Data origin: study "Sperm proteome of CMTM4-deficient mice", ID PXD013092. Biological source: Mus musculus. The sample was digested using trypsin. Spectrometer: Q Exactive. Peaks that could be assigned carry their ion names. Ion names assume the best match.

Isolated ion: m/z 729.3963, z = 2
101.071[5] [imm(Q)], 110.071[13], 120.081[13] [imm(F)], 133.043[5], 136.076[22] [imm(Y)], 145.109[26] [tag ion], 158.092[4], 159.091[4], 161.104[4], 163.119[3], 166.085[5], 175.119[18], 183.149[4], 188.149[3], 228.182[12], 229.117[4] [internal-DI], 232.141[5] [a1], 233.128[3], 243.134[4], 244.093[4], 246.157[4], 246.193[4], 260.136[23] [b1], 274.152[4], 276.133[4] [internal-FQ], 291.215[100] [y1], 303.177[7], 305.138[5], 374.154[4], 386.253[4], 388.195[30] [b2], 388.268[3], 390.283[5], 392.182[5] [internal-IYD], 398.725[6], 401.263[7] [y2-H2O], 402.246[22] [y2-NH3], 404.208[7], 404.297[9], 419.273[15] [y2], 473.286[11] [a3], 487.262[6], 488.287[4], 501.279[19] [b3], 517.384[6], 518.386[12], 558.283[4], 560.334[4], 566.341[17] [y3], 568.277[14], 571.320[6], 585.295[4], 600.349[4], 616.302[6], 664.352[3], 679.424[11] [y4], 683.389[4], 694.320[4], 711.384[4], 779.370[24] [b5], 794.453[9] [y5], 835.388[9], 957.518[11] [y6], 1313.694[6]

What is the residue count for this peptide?
9 residues in total.

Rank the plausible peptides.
{"(+144.10)-DQIYDIFQK(+144.10)": "99%"}